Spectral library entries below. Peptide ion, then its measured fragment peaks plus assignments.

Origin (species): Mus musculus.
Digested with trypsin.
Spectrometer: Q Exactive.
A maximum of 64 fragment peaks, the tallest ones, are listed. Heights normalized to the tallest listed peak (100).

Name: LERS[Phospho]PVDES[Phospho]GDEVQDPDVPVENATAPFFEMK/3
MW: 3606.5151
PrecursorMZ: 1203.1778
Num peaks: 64
120.0803 4 imm F
129.1016 4 y1-H2O
136.0616 6
141.1017 4
147.1123 5 y1
152.0561 19
169.1324 35 int PV-CO
183.1483 4
185.0913 13 int DP-CO
195.1123 5
197.1279 18 int PV
213.0868 54 int DP
227.1015 6
229.1533 13
244.0918 5 int QD
262.1506 22
278.1526 7 y2
282.1796 5
284.1324 11
307.1420 8
312.1546 20 int PVD
324.1551 12
326.1704 20 int PVE
328.1131 18 int DPD
336.7064 6
341.1902 5
347.0955 4
381.1741 5
381.2512 6
385.2334 30
392.1981 4 int PFF
399.2317 5 b3
405.2467 5
407.1965 5 y3
427.1810 5 int DPDV
433.7578 35
440.2130 7 int VQDP
468.2563 16 b4-H3PO4
470.2043 14
482.2863 25
486.2714 4
511.2506 6 int PVENA
521.2366 19 int PFFE
530.8114 4
554.2589 15 y4
566.2354 6 b4
576.2798 5
585.2370 5
592.2700 6
594.2816 6
599.3578 8
654.2891 8
688.7697 9 b12-H3PO4++
740.8606 23 y13++
753.3225 46
762.3557 21 b6
793.4600 15
798.3828 100 y6
869.4235 30 y7
877.3820 12 b7
970.4697 33 y8
1247.4821 10 b11-H3PO4
1284.5829 25 y11
1480.7111 92 y13
Confidence: 0.99

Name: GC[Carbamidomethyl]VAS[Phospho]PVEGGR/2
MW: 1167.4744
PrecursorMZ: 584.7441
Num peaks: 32
129.1021 34
136.0617 11
139.0862 2
147.1120 5
152.0559 22
167.0815 3
175.1183 6 y1
190.0637 7 a2
201.0327 18
218.0591 60 b2
226.1183 23
232.1109 2
240.1329 9
245.0763 2
258.1444 9
266.1502 3
276.1548 3
287.0801 3
289.1612 19 y3
295.1397 2
317.1278 12 b3
342.1776 17 y7-H3PO4++
369.1751 3
377.6961 11 y8-H3PO4++
387.1843 3
401.1783 3 y4-NH3
418.2060 15 y4
517.2733 6 y5
614.3245 52 y6
683.3463 28 y7-H3PO4
754.3828 100 y8-H3PO4
853.4542 30 y9-H3PO4
Confidence: 0.99

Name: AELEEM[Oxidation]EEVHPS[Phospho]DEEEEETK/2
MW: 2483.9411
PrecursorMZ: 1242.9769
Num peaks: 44
129.1021 15 y1-H2O
130.0842 5 y1-NH3
136.0614 21
147.1123 2 y1
152.0564 18
173.0917 2 a2
195.0770 3
201.0863 12 b2
217.4505 2
230.1492 3 y2-H2O
241.0812 7 int EE-H2O
243.1332 6 int EL
248.0764 2
248.1601 23 y2
259.0921 8 int EE
277.0850 2 int EM[Oxidation]
312.0493 9
314.1712 9 b3
330.0588 6
330.1271 2
342.1289 3
359.1931 8 y3-H2O
370.1226 3
377.2045 7 y3
388.1188 7 int EEM[Oxidation]-H2O
406.1281 7 int EEM[Oxidation]
443.2148 3 b4
488.2360 4 y4-H2O
506.2476 12 y4
517.1617 4
635.2882 8 y5
875.3619 6 y7-H2O
893.3747 19 y7
1012.4440 11 b9-CH4SO
1077.4210 11 y9-H3PO4
1105.4158 18
1149.5031 22 b10-CH4SO
1161.9889 48
1174.4720 100 y10-H3PO4
1184.9811 7
1185.5052 10 a10
1193.9829 50 p-H3PO4++
1213.5032 32 b10
1311.5262 26 y11-H3PO4
Confidence: 0.99